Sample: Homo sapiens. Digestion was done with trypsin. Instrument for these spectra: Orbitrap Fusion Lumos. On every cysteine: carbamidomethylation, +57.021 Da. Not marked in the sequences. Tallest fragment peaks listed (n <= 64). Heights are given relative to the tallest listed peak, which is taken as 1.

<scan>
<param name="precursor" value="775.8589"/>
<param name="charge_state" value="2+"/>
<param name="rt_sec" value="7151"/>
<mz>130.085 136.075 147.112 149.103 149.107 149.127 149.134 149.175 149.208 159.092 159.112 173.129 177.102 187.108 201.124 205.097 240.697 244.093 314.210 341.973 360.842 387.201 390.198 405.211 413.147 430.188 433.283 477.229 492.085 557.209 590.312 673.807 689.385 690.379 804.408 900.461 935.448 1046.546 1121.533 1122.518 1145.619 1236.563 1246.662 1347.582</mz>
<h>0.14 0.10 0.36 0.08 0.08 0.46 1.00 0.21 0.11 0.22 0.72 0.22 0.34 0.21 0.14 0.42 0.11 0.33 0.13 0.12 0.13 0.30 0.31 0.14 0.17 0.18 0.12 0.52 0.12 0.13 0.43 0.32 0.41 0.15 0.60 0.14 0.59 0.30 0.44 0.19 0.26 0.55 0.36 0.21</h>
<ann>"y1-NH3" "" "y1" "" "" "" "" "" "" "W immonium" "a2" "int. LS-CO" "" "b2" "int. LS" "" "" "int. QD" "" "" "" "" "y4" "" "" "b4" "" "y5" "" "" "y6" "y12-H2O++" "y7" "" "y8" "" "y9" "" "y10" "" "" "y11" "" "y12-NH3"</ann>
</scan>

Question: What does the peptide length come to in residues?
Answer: Number of residues: 14.

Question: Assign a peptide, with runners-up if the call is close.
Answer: SVQDWMDVLSGGEK
Certainty: 99%

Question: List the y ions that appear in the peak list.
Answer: y1, y4, y5, y6, y7, y8, y9, y10 and y11.

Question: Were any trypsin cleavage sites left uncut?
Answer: No missed sites.